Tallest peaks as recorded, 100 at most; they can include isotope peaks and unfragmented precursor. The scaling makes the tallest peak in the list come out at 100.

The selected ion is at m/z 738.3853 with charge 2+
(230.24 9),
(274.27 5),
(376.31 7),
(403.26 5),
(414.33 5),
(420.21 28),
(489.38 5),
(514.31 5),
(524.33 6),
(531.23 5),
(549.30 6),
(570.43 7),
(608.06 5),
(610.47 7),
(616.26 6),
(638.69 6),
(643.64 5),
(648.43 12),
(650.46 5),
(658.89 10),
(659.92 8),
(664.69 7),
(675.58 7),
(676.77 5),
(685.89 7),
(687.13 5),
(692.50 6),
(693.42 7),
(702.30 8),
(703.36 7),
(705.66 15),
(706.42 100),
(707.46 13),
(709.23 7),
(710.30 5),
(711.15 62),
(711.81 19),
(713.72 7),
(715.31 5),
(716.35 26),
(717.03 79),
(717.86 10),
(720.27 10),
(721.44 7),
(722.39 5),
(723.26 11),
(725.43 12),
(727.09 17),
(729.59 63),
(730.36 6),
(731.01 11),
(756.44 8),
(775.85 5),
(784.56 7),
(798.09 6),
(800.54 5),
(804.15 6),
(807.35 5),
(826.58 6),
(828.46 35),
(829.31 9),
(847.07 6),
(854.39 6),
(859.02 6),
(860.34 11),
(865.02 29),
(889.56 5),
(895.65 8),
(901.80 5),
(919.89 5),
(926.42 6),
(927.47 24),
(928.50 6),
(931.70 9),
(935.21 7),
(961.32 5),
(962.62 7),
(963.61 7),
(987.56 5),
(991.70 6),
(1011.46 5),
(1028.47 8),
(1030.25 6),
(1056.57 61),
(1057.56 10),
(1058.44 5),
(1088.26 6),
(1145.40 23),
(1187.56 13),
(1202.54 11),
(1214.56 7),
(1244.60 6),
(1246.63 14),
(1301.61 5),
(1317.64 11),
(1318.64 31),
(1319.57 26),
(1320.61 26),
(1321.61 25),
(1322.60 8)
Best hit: [TMT6plex]-TGC[Nethylmaleimide]LVVEMGGR (very high)
Modified residues: a TMT 6/10/11-plex tag on the N-terminus and N-ethylmaleimide on C3; Formula: C59[13C]4H107N16[15N]O19S2; Precursor error: +5.8 ppm; Explained intensity: 26%; Bonds covered: 8 of 10; Source protein: Large ribosomal subunit protein uL16m (Mrpl16, Q99N93); Location: 156-166; Taxon: Mus musculus; Measured neutral mass: 1474.756 Da; Stretches of unproven order: G2-C3, L4-V5
Annotation: 403.26 y4-NH3, 420.21 y4, 531.23 y5-H2O, 549.30 y5, 616.26 b3, 648.43 y6, 729.59 precursor-H2O^2, 828.46 b5, 829.31 b5 M+1, 860.34 y8, 927.47 b6, 928.50 b6 M+1, 1056.57 b7, 1057.56 b7 M+1, 1145.40 y10, 1187.56 b8, 1244.60 b9, 1301.61 b10

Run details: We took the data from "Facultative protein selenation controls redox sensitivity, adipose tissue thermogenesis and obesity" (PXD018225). Biological source: Mus musculus. The study developed a mass spectrometric method to detect selenium incorporated into proteins in place of sulfur, focusing on thermogenic adipose tissue in mice. It examined facultative selenocysteine incorporation at cysteine sites such as UCP1 C253 and the effect of dietary selenium supplementation. Digestion was done with trypsin. Fragmentation: CID; instrument: LTQ Orbitrap Velos. The fragment scans are low resolution (about ±0.5 m/z).